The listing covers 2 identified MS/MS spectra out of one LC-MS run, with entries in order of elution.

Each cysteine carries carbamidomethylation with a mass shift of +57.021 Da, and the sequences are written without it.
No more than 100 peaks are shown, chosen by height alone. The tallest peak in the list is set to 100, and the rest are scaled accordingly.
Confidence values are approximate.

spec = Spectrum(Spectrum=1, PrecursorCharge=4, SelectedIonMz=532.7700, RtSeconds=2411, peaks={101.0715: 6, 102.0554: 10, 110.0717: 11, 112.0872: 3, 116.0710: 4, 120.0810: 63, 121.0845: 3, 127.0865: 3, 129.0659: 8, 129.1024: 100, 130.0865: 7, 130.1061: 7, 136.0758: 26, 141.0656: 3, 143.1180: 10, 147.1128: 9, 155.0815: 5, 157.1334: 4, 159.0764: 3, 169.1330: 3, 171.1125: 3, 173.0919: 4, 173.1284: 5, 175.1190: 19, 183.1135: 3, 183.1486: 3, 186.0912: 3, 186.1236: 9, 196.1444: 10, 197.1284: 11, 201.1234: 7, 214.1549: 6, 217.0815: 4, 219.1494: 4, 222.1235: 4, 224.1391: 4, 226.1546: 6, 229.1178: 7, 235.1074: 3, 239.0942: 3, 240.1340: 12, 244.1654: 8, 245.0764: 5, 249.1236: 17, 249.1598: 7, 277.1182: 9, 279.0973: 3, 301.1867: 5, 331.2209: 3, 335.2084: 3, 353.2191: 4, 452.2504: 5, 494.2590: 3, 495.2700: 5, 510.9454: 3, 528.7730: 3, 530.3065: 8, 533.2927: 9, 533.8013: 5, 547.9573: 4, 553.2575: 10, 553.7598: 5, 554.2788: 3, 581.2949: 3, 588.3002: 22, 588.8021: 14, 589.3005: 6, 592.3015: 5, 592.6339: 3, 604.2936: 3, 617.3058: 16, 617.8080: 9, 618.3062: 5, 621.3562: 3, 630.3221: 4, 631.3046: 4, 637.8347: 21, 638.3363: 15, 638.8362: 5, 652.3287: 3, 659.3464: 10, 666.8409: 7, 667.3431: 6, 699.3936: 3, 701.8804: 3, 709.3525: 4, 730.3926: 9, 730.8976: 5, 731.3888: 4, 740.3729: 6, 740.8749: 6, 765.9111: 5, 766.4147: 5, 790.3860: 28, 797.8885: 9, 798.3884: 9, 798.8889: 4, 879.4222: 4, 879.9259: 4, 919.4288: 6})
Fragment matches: y1-H2O+ (129.1024), immonium F (120.0810), immonium Y (136.0758), y11++ (617.3058), b2-H2O+ (240.1340), a1+ (102.0554), y10++ (553.2575), y1+ (147.1128), y14++ (797.8885), y11++ isotope (617.8080), y14++ isotope (798.3884), y2+ (244.1654), y1-NH3+ (130.0865), y1-H2O+ isotope (130.1061), y12++ (666.8409), y13++ isotope (740.8749), y13++ (740.3729), y12++ isotope (667.3431), y2-H2O+ (226.1546), y11++ 2nd isotope (618.3062), y3+ (301.1867), y10++ isotope (553.7598), y15++ isotope (879.9259), y14++ 2nd isotope (798.8889), b3-H2O+ (353.2191), y15++ (879.4222), b5-H2O+ (631.3046), immonium R-NH3 (112.0872), immonium F isotope (121.0845), y6+ (604.2936)
Suggested sequence: EKLYDFVKTERDESSGPK
Assignment confidence: 0.99
From protein: Phosphatidylinositol 3,4,5-trisphosphate 5-phosphatase 1 (INPP5D, Q92835)

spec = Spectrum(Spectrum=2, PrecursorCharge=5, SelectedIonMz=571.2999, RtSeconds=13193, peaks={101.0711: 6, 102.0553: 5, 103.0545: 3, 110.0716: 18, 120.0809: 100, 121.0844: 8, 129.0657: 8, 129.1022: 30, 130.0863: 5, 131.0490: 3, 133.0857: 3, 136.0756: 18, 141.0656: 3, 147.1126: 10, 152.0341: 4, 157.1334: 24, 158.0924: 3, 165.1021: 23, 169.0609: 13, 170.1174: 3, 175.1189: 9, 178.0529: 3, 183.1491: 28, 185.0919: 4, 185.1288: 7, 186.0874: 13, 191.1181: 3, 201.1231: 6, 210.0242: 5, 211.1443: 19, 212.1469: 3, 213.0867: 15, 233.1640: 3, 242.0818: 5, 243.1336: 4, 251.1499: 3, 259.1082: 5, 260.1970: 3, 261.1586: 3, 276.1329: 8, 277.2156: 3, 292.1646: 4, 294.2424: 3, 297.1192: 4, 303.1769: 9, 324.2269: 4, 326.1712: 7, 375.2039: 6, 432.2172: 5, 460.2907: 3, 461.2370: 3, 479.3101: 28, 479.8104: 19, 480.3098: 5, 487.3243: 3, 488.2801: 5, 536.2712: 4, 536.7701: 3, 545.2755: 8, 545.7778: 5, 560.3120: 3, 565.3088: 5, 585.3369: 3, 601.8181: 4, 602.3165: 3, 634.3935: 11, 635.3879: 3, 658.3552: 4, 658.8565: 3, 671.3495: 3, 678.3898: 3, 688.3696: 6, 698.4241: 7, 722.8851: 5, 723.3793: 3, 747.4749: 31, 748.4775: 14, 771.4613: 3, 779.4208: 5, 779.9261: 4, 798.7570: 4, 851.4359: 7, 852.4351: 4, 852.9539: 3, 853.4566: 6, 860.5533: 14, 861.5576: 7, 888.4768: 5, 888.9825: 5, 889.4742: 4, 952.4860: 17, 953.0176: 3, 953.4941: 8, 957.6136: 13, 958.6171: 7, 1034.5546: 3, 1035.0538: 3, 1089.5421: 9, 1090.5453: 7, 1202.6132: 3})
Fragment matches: immonium F (120.0809), immonium H (110.0716), immonium Y (136.0756), y7+ (952.4860), y2+ (303.1769), y1+ (175.1189), y8+ (1089.5421), y7+ isotope (953.4941), b2+ (276.1329), immonium F isotope (121.0844), y8++ (545.2755), int(PDI) (326.1712), y6+ (851.4359), y8+ isotope (1090.5453), immonium Q (101.0711), y5+ (688.3696), y13++ isotope (853.4566), immonium E (102.0553), y8++ isotope (545.7778), y14++ isotope (888.9825), y14++ (888.4768), y11++ (722.8851), y3+ (432.2172), y12++ (779.4208), b2-NH3+ (259.1082), y8-H2O++ (536.2712), y9++ (601.8181), y6+ isotope (852.4351), y10++ (658.3552), y12++ isotope (779.9261), y13++ (852.9539), y9++ isotope (602.3165), y8-H2O++ isotope (536.7701), y9+ (1202.6132), y4+ (560.3120), int(AFLE) (461.2370), y1-NH3+ (158.0924), int(KAFL) (460.2907), y10++ isotope (658.8565), y5-NH3+ (671.3495)
Suggested sequence: FQGQPDIYKAFLEILHTYQKEQR
Assignment confidence: 0.99
From protein: Paired amphipathic helix protein Sin3a (SIN3A, Q96ST3)

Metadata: The sample derives from Homo sapiens. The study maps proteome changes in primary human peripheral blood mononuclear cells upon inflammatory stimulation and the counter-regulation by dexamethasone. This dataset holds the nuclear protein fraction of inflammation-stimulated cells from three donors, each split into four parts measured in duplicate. Experimental condition: material: peripheral blood mononuclear cells; treatment: inflammatory stimulation; extract: nuclear proteins; method: Q Exactive LC-MS/MS. Protein cleavage by trypsin. Precursor fragmentation: HCD.